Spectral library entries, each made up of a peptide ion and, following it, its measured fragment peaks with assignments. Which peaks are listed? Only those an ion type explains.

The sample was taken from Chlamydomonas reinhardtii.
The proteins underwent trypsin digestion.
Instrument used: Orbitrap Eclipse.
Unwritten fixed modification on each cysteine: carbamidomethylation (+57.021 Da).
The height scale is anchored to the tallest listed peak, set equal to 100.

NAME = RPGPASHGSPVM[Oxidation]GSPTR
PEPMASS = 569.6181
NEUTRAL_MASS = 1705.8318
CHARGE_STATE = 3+
MZ,Relative intensity %,annotation
157.108,5.3,y1-H2O
169.133,11.5,int(PV-CO)
175.119,5.9,y1
185.092,2.1,int(SP)
197.128,7.3,int(PV)
254.161,4.7,b2
343.180,8.1,b7-H2O 2+
344.164,4.6,int(PVM[Oxidation])
352.185,25.5,b7 2+
356.193,7.0,y3-NH3
371.691,3.5,b8-H2O 2+
373.220,6.6,y3
380.696,45.8,b8 2+
398.719,13.3,y8-CH4SO 2+
415.207,25.5,b9-H2O 2+
424.212,83.3,b9 2+
430.719,63.9,y8 2+
460.251,5.6,y4
463.732,6.8,b10-H2O 2+
472.738,10.2,b10 2+
474.234,7.3,y9 2+
479.272,6.2,b5
517.273,35.3,y5
522.272,22.8,b11 2+
538.310,7.2,a6
539.276,3.3,y11-CH4SO 2+
548.285,85.3,precursor-CH4SO 3+
563.614,100.0,precursor-H2O 3+
566.304,21.7,b6
571.274,5.2,y11 2+
586.786,2.9,b12-H2O 2+
595.790,9.3,b12 2+
600.310,31.7,y6-CH4SO
615.295,2.3,b13-H2O 2+
624.301,3.0,b13 2+
658.811,4.4,b14-H2O 2+
664.308,35.2,y6
667.817,7.6,b14 2+
699.378,9.5,y7-CH4SO
703.363,11.8,b7
727.345,2.7,y15 2+
732.389,2.5,a8
743.872,7.1,y16-CH4SO 2+
757.861,2.6,b16-H2O 2+
760.384,8.8,b8
763.376,10.9,y7
766.868,2.9,b16 2+
767.369,3.5,b16 2+ M+1
775.872,11.0,y16 2+
796.430,35.6,y8-CH4SO
819.421,10.3,a9
829.405,9.8,b9-H2O
847.416,48.3,b9
860.429,38.3,y8
883.462,5.5,y9-CH4SO
940.483,13.1,y10-CH4SO
947.462,7.9,y9
1004.483,17.4,y10
Estimated probability: 0.99

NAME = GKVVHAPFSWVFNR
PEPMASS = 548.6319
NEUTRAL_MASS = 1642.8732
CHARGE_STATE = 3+
MZ,Relative intensity %,annotation
159.092,30.6,Imm-W
169.097,6.6,b2-NH3
175.119,10.7,y1
186.124,22.6,b2
209.103,9.7,int(HA)
217.133,11.7,int(PF-CO)
237.134,7.7,int(VH)
245.128,9.9,int(PF)
246.123,4.7,int(SW-CO)
261.163,11.0,b5 2+
267.181,7.3,b3-H2O
268.153,11.6,y4 2+
272.134,4.2,y2-NH3
274.118,12.5,int(SW)
285.192,7.3,b3
289.162,12.5,y2
296.682,14.5,b6 2+
308.172,6.7,int(VHA)
336.203,13.9,b7-H2O 2+
345.208,7.0,b7 2+
352.679,9.8,y5-NH3 2+
361.193,9.9,y5 2+
384.260,5.8,b4
407.240,14.6,int(VVHA)
418.742,11.0,b8 2+
419.204,6.7,y3-NH3
436.230,100.0,y3
453.252,4.6,b9-H2O 2+
462.258,18.3,b9 2+
493.324,5.3,a5
517.763,5.8,y8-H2O 2+
521.319,13.4,b5
526.769,29.8,y8 2+
535.299,80.0,y4
542.628,10.6,precursor-H2O 3+
546.293,8.0,b10-H2O 2+
546.795,8.0,b10-H2O 2+ M+1
555.298,29.6,b10 2+
562.288,6.4,y9 2+
564.361,7.1,a6
592.356,39.2,b6
604.832,18.2,b11 2+
630.818,20.8,y10 2+
721.377,46.8,y5
729.885,23.7,y12 2+
790.400,4.9,y6-H2O
808.409,63.0,y6
905.502,7.5,b9-H2O
923.509,18.2,b9
955.478,12.4,y7
1052.532,47.5,y8
1109.586,16.3,b10
1123.569,9.3,y9
Estimated probability: 0.99

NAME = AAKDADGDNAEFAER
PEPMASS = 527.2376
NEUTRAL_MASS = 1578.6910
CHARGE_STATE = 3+
MZ,Relative intensity %,annotation
175.119,27.4,y1
261.637,14.8,y4 2+
304.161,10.9,y2
375.199,40.3,y3
429.684,17.2,b9 2+
457.239,6.4,b5
465.201,18.0,b10 2+
521.210,10.7,b11-NH3 2+
521.563,11.2,precursor-NH3 3+
522.267,100.0,y4
529.721,8.0,b11 2+
633.299,17.1,y5-H2O
651.310,61.8,y5
722.346,17.6,y6
744.315,16.8,b8
836.389,5.8,y7
858.358,17.5,b9
929.395,10.0,b10
Estimated probability: 0.99